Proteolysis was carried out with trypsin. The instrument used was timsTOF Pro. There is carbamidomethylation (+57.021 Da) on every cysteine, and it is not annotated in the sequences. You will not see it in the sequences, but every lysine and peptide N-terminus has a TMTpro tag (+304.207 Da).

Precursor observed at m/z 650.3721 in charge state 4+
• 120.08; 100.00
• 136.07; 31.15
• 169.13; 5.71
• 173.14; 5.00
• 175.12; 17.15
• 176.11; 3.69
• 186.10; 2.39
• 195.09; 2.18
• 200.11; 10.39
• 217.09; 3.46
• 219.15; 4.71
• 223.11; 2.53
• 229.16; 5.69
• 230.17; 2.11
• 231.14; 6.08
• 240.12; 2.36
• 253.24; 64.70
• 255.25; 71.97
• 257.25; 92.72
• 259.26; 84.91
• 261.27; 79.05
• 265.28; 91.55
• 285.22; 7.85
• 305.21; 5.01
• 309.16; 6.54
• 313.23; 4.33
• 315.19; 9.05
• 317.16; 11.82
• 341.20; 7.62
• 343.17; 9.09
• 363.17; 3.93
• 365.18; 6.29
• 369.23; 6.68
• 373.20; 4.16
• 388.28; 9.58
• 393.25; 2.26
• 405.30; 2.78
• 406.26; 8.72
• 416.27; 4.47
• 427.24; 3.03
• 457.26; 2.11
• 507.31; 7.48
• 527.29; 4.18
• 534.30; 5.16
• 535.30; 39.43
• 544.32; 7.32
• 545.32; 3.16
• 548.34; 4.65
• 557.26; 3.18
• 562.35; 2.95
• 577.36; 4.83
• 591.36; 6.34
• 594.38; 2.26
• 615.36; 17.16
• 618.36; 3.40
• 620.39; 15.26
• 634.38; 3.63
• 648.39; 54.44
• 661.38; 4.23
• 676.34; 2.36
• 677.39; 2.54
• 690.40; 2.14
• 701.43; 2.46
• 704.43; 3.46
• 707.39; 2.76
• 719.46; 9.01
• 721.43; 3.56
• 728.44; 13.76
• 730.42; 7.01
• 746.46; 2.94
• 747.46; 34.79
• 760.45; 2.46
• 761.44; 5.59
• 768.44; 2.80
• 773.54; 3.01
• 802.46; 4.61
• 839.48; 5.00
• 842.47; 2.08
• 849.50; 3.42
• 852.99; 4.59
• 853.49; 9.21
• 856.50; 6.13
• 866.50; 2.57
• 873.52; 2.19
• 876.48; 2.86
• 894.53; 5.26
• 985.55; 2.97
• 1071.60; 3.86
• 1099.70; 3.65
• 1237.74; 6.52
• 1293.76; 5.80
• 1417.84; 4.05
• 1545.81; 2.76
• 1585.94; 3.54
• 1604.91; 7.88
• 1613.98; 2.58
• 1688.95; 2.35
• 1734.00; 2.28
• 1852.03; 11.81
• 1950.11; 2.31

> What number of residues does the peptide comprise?
Length: 18 residues.

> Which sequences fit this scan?
TEIVFTGEKEQLAQAVAR (prob. 0.99)

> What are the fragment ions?
120.08 → imm. F
648.39 → b3
535.30 → b2
747.46 → b4
615.36 → y6
175.12 → y1
620.39 → a3
728.44 → y7
1852.03 → y14
853.49 → y13^2 M+1
719.46 → a4
406.26 → b1
507.31 → a2
544.32 → y5
856.50 → y8
894.53 → b5
305.21 → whole tag
839.48 → y8-NH3
802.46 → y12^2
852.99 → y13^2
416.27 → y4
527.29 → y5-NH3
1417.84 → y10
985.55 → y9

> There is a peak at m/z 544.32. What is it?
At m/z 544.32: y5, corresponding to the last 5 residues (QAVAR), charge 1+.